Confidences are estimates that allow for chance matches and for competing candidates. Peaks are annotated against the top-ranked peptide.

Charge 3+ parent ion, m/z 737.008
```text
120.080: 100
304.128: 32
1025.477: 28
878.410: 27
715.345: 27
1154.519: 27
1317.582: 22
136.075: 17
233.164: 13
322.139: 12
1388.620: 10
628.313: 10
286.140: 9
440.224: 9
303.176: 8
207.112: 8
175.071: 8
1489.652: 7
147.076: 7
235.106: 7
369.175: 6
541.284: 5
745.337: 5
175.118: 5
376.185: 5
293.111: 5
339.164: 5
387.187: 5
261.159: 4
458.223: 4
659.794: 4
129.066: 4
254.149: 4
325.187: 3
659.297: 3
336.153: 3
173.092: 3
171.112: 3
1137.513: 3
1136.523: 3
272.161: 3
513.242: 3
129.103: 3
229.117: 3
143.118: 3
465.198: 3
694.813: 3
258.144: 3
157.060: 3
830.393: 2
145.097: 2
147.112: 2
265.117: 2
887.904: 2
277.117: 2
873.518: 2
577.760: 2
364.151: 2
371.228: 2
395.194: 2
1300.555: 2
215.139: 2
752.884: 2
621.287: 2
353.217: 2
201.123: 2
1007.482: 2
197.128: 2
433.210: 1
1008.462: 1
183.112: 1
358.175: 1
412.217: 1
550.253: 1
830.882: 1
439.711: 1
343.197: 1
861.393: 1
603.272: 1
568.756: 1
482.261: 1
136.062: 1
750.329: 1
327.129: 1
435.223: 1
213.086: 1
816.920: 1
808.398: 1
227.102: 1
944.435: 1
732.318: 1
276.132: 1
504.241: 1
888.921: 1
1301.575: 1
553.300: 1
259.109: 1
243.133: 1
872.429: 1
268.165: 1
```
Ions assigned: 175.12 is y1 +R | 303.18 is y3 +GA | 541.28 is y5 +TH | 628.31 is y6 +S | 715.35 is y7 +S | 358.18 is y7++ | 878.41 is y8 +Y | 439.71 is y8++ | 1025.48 is y9 +F | 513.24 is y9++ | 1154.52 is y10 +E | 577.76 is y10++ | 1317.58 is y11 +Y | 659.30 is y11++ | 1388.62 is y12 +A | 694.81 is y12++ | 1489.65 is y13 +T | 745.34 is y13++ | 830.39 is y15++ +GL | 887.90 is y16++ +D | 944.44 is y17++ +L | 175.07 is b2 +SS | 322.14 is b3 +F | 435.22 is b4 +L | 550.25 is b5 +D | 861.39 is y8-NH3 | 1008.46 is y9-NH3 | 504.24 is y9-H2O++ | 568.76 is y10-H2O++ | 1300.56 is y11-NH3 | 157.06 is b2-H2O | 304.13 is b3-H2O | 147.08 is a2 | 129.07 is int. GA | 143.12 is int. GL-CO | 145.10 is int. TA-CO | 171.11 is int. GL | 173.09 is int. TA | 197.13 is int. LT-H2O | 201.12 is int. LD-CO | 207.11 is int. SF-CO | 215.14 is int. LT | 229.12 is int. LD | 233.16 is int. FL-CO | 235.11 is int. SF | 254.15 is int. GLT-H2O | 259.11 is int. EF-H2O | 261.16 is int. FL | 265.12 is int. YE-CO | 272.16 is int. GLT | 277.12 is int. EF | 286.14 is int. LDG | 293.11 is int. YE | 336.15 is int. TAY | 343.20 is int. GLTA | 364.15 is int. AYE | 376.19 is int. FLD | 387.19 is int. DGLT | 433.21 is int. FLDG | 465.20 is int. TAYE | 120.08 is Imm-F | 136.08 is Imm-Y | 659.79 is y11++ iso1
Matches:
* SSFLDGLTAYEFYSSTHGAR: 99%
Modified residues: none
Monoisotopic mass: 2208.0124 Da
Observed mass: 2208.002 Da

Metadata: Cleaved with trypsin. For these measurements the instrument was Orbitrap Exploris 480 and fragmentation was done by HCD.